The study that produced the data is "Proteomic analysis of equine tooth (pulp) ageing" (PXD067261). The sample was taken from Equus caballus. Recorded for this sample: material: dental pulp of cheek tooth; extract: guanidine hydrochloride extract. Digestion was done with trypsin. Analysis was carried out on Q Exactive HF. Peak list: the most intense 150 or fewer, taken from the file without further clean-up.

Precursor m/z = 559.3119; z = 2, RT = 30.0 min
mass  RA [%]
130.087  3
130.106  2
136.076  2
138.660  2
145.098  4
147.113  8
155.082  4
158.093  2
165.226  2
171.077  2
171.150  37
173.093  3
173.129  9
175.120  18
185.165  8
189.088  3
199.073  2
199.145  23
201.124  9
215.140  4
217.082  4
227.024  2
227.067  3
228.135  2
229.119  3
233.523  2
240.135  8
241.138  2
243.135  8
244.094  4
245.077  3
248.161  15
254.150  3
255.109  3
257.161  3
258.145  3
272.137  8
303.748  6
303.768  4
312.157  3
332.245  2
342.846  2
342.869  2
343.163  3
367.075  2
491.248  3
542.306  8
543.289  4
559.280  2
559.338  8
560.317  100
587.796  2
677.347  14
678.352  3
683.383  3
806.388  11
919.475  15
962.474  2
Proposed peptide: VVIESVQDTK
Chance of being right: 99%
Other contenders: none in contention
Mods: none | Elemental formula: C48H84N12O18 | Calculated monoisotopic mass: 1116.6027 Da | Precursor mass error: +5.9 ppm | Cleavages seen: 6 of 9 | From protein: Collagen alpha-1(XIV) chain (COL14A1, A0A9L0RD15) | Position in protein: 950-959 | Neutral mass: 1116.609 Da | Order taken from the database: S5-V6, Q7-D8
Fragment annotation: 130.087 [y1-NH3] | 147.113 [y1] | 171.150 [a2] | 189.088 [internal-ES-CO] | 199.073 [internal-ES-H2O] | 199.145 [b2] | 215.140 [internal-IE-CO] | 217.082 [internal-ES] | 228.135 [internal-VQ] | 243.135 [internal-IE] | 244.094 [internal-QD] | 248.161 [y2] | 343.163 [internal-VQD] | 491.248 [y4] | 677.347 [y6] | 678.352 [y6 13C] | 806.388 [y7] | 919.475 [y8]